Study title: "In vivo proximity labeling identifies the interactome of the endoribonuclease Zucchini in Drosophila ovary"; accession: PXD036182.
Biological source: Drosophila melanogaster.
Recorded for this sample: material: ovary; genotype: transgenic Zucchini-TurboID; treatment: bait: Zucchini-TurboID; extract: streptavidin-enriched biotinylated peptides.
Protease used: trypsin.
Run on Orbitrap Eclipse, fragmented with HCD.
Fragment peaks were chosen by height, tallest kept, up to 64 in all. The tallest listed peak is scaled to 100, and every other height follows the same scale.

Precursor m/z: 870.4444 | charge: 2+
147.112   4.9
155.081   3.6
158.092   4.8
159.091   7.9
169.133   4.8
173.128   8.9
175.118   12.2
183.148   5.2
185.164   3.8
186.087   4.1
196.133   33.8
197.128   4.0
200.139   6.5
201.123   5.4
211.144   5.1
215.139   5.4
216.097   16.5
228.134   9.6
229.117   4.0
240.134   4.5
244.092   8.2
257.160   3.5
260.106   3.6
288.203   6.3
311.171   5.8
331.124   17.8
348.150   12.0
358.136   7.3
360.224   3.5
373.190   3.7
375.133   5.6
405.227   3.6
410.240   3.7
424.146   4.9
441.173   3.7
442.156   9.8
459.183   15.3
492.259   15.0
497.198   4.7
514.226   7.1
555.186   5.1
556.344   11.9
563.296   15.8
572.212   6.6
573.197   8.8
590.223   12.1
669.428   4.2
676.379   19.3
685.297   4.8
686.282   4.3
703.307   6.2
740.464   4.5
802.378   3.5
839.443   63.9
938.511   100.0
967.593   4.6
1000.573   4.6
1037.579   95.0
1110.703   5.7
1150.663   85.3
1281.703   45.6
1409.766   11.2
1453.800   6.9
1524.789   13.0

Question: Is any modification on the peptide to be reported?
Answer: No reportable modification.

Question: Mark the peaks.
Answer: 175.118: y1 +R, 405.227: y3 +MV, 492.259: y4 +S, 563.296: y5 +A, 676.379: y6 +L, 839.443: y7 +Y, 938.511: y8 +V, 1037.579: y9 +V, 1150.663: y10 +L, 1281.703: y11 +M, 1409.766: y12 +Q, 1524.789: y13 +D, 216.097: b2 +TN, 331.124: b3 +D, 459.183: b4 +Q, 590.223: b5 +M, 703.307: b6 +L, 802.378: b7 +V, 158.092: y1-NH3, 257.160: y2-NH3, 441.173: b4-H2O, 442.156: b4-NH3, 572.212: b5-H2O, 573.197: b5-NH3, 685.297: b6-H2O, 686.282: b6-NH3, 244.092: int. DQ, 260.106: int. QM, 358.136: int. NDQ, 373.190: int. QML, 375.133: int. DQM

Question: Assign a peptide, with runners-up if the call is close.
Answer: TNDQMLVVYLASMVR (prob. 99%)

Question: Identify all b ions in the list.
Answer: b2, b3, b4, b5, b6 and b7.

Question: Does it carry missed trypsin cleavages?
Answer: There are none.

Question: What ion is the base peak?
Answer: Peak at m/z 938.511, assigned y8: the last 8 residues (VYLASMVR), charge 1+.